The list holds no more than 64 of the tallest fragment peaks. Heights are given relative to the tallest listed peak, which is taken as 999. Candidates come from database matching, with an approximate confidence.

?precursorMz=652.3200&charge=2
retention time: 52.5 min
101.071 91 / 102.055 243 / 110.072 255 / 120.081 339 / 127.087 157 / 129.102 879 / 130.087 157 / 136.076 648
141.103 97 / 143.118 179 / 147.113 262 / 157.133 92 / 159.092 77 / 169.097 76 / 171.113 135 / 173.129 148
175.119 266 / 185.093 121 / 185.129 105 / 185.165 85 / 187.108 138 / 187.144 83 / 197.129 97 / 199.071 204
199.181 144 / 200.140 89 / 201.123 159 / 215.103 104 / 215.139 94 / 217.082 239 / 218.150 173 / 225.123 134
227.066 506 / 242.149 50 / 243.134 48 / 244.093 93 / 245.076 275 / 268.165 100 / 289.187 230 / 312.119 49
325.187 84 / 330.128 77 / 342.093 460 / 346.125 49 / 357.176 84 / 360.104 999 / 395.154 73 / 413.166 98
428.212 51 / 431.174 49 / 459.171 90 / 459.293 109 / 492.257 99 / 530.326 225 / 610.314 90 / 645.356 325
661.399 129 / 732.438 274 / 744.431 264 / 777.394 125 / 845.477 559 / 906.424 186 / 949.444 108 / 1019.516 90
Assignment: (+42.01)-SDDVTVDAGLAAK
Estimated confidence: strong
Could also be: none
Modified residues: acetylation on the N-terminus
Elemental formula: C54H90N14O23
Theoretical neutral mass: 1302.6303 Da
Mass error: -3.7 ppm
Intensity explained: 61%
Source protein: Annexin (DPMN_098065, A0A9D4R6A9)
Organism: Dreissena polymorpha
Observed mass: 1302.625 Da
Assigned peaks: 147.11 y1+, 218.15 y2+, 289.19 y3+, 459.29 y5+, 530.33 y6+, 645.36 y7+, 744.43 y8+, 845.48 y9+, 245.08 b2+, 360.10 b3+, 459.17 b4+, 129.10 y1-H2O+, 130.09 y1-NH3+, 200.14 y2-H2O+, 201.12 y2-NH3+, 227.07 b2-H2O+, 342.09 b3-H2O+, 102.06 a1+, 217.08 a2+, 431.17 a4+, 143.12 int. GL-CO, 157.13 int. LA-CO, 171.11 int. GL, 185.13 int. LA, 187.11 int. DV-CO, 215.10 int. DV, 242.15 int. AGL, 244.09 int. DAG, 330.13 int. DDV, 357.18 int. DAGL

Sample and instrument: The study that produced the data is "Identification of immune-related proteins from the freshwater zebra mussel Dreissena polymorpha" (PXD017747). The analysed material came from Dreissena polymorpha. The peptides result from digestion with trypsin. The measurements were made on Q Exactive HF.